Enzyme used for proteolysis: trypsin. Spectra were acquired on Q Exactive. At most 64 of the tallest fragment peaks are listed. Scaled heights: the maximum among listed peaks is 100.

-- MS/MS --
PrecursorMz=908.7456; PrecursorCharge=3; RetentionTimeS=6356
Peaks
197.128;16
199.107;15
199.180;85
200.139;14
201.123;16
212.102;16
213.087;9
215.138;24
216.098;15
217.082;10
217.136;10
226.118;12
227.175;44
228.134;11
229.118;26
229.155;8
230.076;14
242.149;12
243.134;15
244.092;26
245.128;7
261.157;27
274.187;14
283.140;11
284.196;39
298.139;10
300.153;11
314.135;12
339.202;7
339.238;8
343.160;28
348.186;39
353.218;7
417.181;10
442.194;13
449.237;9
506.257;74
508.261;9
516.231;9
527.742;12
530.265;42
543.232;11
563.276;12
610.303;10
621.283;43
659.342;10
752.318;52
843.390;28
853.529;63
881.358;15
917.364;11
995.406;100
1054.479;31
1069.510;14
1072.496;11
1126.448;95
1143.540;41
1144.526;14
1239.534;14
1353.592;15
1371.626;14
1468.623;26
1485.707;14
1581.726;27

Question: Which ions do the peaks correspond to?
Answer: y2 +NK at 261.157 | y3 +S at 348.186 | y4 +T at 449.237 | y5 +G at 506.257 | y6 +D at 621.283 | y7 +M at 752.318 | y8 +E at 881.358 | y9 +N at 995.406 | y10 +M at 1126.448 | y11 +L at 1239.534 | y12 +N at 1353.592 | y13 +D at 1468.623 | b2 +IL at 227.175 | b3 +G at 284.196 | b5 +MD at 530.265 | b8 +PTD at 843.390 | b10 +QT at 1072.496 | b11 +A at 1143.540 | b13 +ID at 1371.626 | b14 +N at 1485.707 | b10-H2O at 1054.479 | b15-NH3 at 1581.726 | a2 at 199.180 | int PT at 199.107 | int NL-CO at 200.139 | int ID-CO at 201.123 | int DP at 213.087 | int DQ-CO at 216.098 | int TD at 217.082 | int NL at 228.134 | int ID at 229.118 | int DN at 230.076 | int DQ at 244.092 | int AID at 300.153 | int DPT at 314.135 | int IDN at 343.160 | int LGMD at 417.181 | int PTDQ at 442.194

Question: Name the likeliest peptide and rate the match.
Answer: ILGMDPTDQTAIDNLMNEMDGTSNK (confidence 0.99)

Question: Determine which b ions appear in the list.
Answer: b2, b3, b5, b8, b10, b11, b13 and b14.

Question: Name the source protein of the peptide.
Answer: phosphopyruvate hydratase (PANT1444_LOCUS16980, A0A7S0F5S4), residues 141 to 165 (other genes whose proteins hold it: 1).